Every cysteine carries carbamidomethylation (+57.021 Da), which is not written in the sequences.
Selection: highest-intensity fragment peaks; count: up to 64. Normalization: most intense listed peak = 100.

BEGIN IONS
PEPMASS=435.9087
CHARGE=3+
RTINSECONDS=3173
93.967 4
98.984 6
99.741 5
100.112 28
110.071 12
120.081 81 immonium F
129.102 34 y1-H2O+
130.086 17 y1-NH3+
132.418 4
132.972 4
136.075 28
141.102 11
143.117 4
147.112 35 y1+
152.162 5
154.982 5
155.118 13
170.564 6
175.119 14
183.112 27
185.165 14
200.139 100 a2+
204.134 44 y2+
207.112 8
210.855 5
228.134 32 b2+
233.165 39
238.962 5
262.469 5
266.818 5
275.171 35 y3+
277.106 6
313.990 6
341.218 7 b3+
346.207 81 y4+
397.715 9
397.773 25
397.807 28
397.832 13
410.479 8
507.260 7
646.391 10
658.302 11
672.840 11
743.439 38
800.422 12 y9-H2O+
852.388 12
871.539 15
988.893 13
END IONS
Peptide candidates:
* NILFSGTNIAAGK, probability 0.99
PTMs: none | Chemical formula: C58H96N16O18 | Precursor error: -3.5 ppm | Precursor neutral mass: 1304.704 Da | Order not shown by the fragments: N1-I2, F4-I9

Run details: Species: Schistosoma mansoni. Recorded for this sample: material: esophageal fragment of adult worm; time: adult, 45 days after mouse infection. The sample was digested using trypsin. MS/MS acquired on Q Exactive HF.